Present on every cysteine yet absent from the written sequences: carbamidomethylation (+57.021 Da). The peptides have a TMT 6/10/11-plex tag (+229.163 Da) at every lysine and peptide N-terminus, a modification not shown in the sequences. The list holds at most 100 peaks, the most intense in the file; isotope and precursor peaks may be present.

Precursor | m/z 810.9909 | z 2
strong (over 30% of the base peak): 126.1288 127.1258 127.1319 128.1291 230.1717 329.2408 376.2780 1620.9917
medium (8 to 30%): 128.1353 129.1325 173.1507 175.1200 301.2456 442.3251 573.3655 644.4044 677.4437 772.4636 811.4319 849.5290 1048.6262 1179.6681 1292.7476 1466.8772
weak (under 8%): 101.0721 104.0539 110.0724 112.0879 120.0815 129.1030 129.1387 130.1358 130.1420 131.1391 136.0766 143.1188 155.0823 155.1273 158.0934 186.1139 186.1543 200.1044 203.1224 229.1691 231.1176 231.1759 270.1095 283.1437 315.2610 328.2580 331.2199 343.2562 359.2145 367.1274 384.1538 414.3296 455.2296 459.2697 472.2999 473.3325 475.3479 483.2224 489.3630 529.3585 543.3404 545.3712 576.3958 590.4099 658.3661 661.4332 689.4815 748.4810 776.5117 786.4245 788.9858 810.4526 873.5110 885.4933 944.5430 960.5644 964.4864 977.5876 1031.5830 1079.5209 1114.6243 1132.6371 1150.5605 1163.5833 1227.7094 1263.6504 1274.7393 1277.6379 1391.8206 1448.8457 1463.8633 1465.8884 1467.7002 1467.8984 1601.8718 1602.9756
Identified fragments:
* 376.2780 = y1
* 489.3630 = y2
* 590.4099 = y3
* 677.4437 = y4
* 748.4810 = y5
* 849.5290 = y6
* 977.5876 = y7
* 1048.6262 = y8
* 1179.6681 = y9
* 1292.7476 = y10
* 329.2408 = b1
* 442.3251 = b2
* 573.3655 = b3
* 644.4044 = b4
* 772.4636 = b5
* 873.5110 = b6
* 944.5430 = b7
* 1031.5830 = b8
* 1132.6371 = b9
* 960.5644 = y7-NH3
* 1274.7393 = y10-H2O
* 1114.6243 = b9-H2O
* 1227.7094 = b10-H2O
* 301.2456 = a1
* 414.3296 = a2
* 545.3712 = a3
* 1620.9917 = parent
* 200.1044 = AQ internal
* 101.0721 = Imm-Q
* 104.0539 = Imm-M
* 230.1717 = whole tag
* 126.1288 = reporter
* 127.1258 = reporter
* 127.1319 = reporter
* 128.1291 = reporter
* 128.1353 = reporter
* 129.1325 = reporter
* 129.1387 = reporter
* 130.1358 = reporter
* 130.1420 = reporter
* 131.1391 = reporter
* 231.1759 = whole tag iso1
Proposed sequence: VLMAQTASTIK
Est. probability: 99%
Other contenders: none
Explained intensity: 78%
Cleavages seen: 10 of 10
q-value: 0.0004
Protein: NADP-dependent succinate-semialdehyde dehydrogenase I (gabD3, Q0K100)
Observed mass: 1619.967 Da
Residues the ladder does not order: none

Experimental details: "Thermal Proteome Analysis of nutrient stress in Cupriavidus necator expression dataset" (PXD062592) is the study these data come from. Taxon: Cupriavidus necator H16. Sample conditions: strain: H16; material: cells. Enzymatic digestion was performed using trypsin. The instrument was Q Exactive. These are deconvoluted peaks, so an ion of higher charge, the precursor included, can appear at its 1+ m/z.